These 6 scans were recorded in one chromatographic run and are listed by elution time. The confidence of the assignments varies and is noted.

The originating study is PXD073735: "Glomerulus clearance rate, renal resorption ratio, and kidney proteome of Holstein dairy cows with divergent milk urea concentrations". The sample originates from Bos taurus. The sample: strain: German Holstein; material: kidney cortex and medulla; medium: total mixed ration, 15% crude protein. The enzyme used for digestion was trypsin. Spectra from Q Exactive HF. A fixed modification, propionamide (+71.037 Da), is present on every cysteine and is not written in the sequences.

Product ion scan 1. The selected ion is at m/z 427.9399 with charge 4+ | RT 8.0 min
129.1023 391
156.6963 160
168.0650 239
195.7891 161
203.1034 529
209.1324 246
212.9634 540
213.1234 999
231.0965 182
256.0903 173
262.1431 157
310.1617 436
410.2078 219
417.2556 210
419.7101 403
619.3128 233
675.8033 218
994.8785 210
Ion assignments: y3 +NRK at 417.2556, y3(2+) at 209.1324, y5 +SD at 619.3128, y5(2+) at 310.1617, b2 +TE at 231.0965, y1-H2O at 129.1023, a2 at 203.1034
Proposed peptide: TEEADRN(+0.98)GTDSDNRK
Estimated probability: 55%
Not ruled out: none close
Observed mass: 1707.730 Da

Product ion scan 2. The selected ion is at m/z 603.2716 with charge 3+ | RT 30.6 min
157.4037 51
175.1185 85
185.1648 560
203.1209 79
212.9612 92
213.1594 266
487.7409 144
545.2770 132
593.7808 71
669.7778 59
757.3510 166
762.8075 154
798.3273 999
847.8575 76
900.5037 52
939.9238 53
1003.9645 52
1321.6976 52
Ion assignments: y1 +R at 175.1185, y5 at 545.2770, y7 +PD at 757.3510, y12(2+) at 669.7778, y14(2+) +GE at 762.8075, y15(2+) +A at 798.3273, y16(2+) +V at 847.8575, b2 +LV at 213.1594, a2 at 185.1648
Proposed peptide: LVAGEMGQNEPDQGGQR with a sodium ion in place of a proton (+21.982 Da); the site is not settled
Estimated probability: 40%
Not ruled out: none close
Observed mass: 1806.793 Da

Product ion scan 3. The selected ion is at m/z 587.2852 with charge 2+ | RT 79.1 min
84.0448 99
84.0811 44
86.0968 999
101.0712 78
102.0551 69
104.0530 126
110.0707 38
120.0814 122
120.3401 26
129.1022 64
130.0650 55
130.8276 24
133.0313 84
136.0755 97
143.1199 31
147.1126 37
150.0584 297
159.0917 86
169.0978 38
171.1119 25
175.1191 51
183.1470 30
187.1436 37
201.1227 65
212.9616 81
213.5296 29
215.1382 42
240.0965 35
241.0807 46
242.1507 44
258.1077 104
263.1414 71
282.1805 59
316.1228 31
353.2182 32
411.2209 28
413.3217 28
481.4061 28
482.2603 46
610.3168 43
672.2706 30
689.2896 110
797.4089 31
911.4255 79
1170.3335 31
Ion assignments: y1 +M at 150.0584, y2 +L at 263.1414, b2 +AP at 169.0978, b3 +L at 282.1805, b4 +A at 353.2182, b5 +E at 482.2603, b6 +Q at 610.3168, b8 +WD at 911.4255, internal EQ-H2O at 240.0965, internal EQ at 258.1077, internal PLAE at 411.2209, imm E-H2O at 84.0448, imm L/I at 86.0968, imm Q at 101.0712, imm E at 102.0551, imm M at 104.0530, imm W at 159.0917
Proposed peptide: APLAEQWDLM
Estimated probability: 99%
Not ruled out: none close
Mass error: +1.9 ppm; Protein match: Amine oxidase [flavin-containing] B (MAOB, P56560); Species: Bos taurus; Observed mass: 1172.556 Da; Stretches of unproven order: A1-P2, W7-D8

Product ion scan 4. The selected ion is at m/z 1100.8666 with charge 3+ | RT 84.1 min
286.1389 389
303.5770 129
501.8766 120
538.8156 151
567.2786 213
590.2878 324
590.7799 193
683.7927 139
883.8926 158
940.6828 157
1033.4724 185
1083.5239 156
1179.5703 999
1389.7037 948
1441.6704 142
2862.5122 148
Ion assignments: y10 at 1179.5703, y10(2+) at 590.2878, y12 +PL at 1389.7037, b3 +DVA at 286.1389
Proposed peptide: DVAVSFYHFDLM(+15.99)NNLQPLPGTWGEYLEK with an M+1 precursor
Estimated probability: 55%
Not ruled out: none close
Observed mass: 3299.578 Da (M+1 peak)

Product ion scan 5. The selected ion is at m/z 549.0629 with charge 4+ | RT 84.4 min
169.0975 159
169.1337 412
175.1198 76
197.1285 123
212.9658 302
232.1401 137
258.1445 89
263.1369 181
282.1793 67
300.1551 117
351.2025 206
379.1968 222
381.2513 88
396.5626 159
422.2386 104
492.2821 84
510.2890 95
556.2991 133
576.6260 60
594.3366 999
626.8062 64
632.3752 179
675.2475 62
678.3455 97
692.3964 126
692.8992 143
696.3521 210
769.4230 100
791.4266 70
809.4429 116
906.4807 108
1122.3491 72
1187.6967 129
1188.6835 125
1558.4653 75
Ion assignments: y3 +FQK at 422.2386, y5 +PI at 632.3752, y6 +H at 769.4230, y10(2+) at 594.3366, y10(3+) at 396.5626, y12(2+) +PV at 692.3964, b5 at 510.2890, b7 +EG at 696.3521, b8 +L at 809.4429, b9 +P at 906.4807, y2-NH3 at 258.1445, b4-H2O at 379.1968, b5-H2O at 492.2821, b7-H2O at 678.3455, b8-H2O at 791.4266, internal PA at 169.0975, internal PV-CO at 169.1337, internal PV at 197.1285, internal PAL at 282.1793, internal LEG at 300.1551, internal PAVL at 381.2513, internal PALHH at 556.2991, y12(2+) M+1 at 692.8992
Proposed peptide: EPAVLEGLPVPALHHPIFQK with an M+1 precursor
Estimated probability: 90%
Not ruled out: none close
Protein match: Methylated-DNA--protein-cysteine methyltransferase (MGMT, A0AAA9TBD1); Species: Bos taurus; Observed mass: 2192.222 Da (M+1 peak); Stretches of unproven order: E1-L5, E6-G7, P11-H14, P16-I17, F18-K20

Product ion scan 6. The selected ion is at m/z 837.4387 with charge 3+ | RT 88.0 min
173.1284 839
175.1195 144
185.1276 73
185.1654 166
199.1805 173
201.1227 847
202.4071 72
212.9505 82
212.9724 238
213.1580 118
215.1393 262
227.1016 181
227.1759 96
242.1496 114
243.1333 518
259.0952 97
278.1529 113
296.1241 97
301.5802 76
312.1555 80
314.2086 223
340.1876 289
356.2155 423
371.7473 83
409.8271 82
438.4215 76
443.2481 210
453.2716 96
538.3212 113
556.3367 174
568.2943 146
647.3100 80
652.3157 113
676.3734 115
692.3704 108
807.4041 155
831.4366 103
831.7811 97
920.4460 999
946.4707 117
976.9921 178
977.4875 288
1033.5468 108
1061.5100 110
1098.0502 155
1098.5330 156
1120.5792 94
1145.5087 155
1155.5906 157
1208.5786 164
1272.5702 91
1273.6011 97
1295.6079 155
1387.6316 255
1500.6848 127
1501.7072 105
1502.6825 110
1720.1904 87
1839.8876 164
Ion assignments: y2 +MK at 278.1529, y5 +SCL at 652.3157, y11 at 1387.6316, y12 +I at 1500.6848, y13(2+) +L at 807.4041, y15 +PE at 1839.8876, y15(2+) at 920.4460, y16(2+) +I at 976.9921, y17(2+) +L at 1033.5468, y18(2+) +E at 1098.0502, b2 +SL at 201.1227, b3 +L at 314.2086, b4 +E at 443.2481, b5 +L at 556.3367, b5-H2O at 538.3212, a2 at 173.1284, internal LL-CO at 199.1805, internal LE-CO at 215.1393, internal PE at 227.1016, internal LL at 227.1759, internal LE at 243.1333, internal IPE at 340.1876, internal LLE at 356.2155, internal ELIP at 453.2716, internal PELID at 568.2943, y16(2+) M+1 at 977.4875
Proposed peptide: SLLELIPELIDKEEAYSCLMK with an M+2 precursor
Estimated probability: 99%
Not ruled out: none close
Protein match: Leucine-rich PPR motif-containing protein, mitochondrial (LRPPRC, A0AAA9SR44); Species: Bos taurus; Observed mass: 2509.294 Da (M+2 peak); Stretches of unproven order: S1-L2, P7-E8, D11-Y16, S17-L19, M20-K21